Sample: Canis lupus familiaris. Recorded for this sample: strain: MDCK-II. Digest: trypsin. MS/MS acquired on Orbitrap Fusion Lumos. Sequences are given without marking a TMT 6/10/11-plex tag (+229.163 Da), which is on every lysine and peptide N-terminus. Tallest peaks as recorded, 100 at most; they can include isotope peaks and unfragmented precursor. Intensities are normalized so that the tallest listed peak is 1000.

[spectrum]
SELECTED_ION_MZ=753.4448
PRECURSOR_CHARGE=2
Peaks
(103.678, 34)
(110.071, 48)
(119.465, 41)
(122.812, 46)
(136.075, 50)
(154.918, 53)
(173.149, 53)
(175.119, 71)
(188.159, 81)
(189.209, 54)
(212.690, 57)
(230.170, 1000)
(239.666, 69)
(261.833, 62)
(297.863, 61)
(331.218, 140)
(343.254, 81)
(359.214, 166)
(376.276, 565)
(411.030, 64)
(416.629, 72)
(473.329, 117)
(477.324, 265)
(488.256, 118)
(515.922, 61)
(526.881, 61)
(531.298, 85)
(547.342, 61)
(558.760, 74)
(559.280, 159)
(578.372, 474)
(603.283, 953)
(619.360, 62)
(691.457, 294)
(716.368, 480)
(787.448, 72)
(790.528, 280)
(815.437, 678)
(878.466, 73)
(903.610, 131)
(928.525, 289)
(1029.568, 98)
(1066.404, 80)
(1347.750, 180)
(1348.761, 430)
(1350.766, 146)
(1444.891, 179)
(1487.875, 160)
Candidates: {"EEDIVITTK": "very high, 99%"}
Modified residues: only the fixed ones
Bonds covered: 8 of 8
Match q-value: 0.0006
Source protein: Carboxylic ester hydrolase (BCHE, A0A8C0NAH8)
Organism: Canis lupus
Termini: one end was not made by the enzyme
Peak identities:
y1 376.276
y2 477.324
y3 578.372
y4 691.457
y5 790.528
y6 903.610
b1 359.214
b2 488.256
b3 603.283
b4 716.368
b5 815.437
b6 928.525
b7 1029.568
a1 331.218
cleaved tag 230.170